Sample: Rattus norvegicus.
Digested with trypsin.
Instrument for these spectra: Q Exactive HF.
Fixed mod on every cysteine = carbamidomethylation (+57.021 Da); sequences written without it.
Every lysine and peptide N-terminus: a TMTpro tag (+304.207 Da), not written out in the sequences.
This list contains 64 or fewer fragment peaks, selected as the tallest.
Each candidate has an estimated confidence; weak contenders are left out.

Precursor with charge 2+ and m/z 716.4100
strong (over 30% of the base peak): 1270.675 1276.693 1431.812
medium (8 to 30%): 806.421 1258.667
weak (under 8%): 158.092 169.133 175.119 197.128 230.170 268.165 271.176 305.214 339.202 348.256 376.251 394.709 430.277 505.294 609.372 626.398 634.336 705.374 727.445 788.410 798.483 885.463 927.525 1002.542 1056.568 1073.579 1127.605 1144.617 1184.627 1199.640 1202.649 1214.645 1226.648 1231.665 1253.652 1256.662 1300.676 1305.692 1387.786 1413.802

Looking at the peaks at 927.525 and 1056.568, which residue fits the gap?
They sit 129.043 apart, and that matches glutamate (E) (residue mass 129.043).

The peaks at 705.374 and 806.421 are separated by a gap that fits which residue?
The difference is 101.047, which corresponds to threonine (T), residue mass 101.048.

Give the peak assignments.
158.092 = y1-NH3, 175.119 = y1, 271.176 = y2-NH3, 305.214 = whole tag, 348.256 = a1, 376.251 = b1, 430.277 = y4, 505.294 = b2, 609.372 = y6-NH3, 626.398 = y6, 634.336 = b3, 705.374 = b4, 727.445 = y7, 788.410 = b5-H2O, 798.483 = y8, 806.421 = b5, 885.463 = b6-H2O, 927.525 = y9, 1002.542 = b7, 1056.568 = y10, 1073.579 = b8, 1144.617 = b9, 1431.812 = p

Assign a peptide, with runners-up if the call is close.
AEEATPVAALR - almost certain, 99%

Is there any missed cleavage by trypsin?
Zero missed sites.

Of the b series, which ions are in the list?
b1, b2, b3, b4, b5, b7, b8 and b9.

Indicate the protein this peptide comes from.
Erythrocyte membrane protein band 4.1-like 3 (Epb41l3, A6KF70), residues 509 to 519; the same sequence is also encoded elsewhere (other genes: 1).

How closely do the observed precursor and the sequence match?
Computed m/z 716.4100, giving 0.0 ppm error.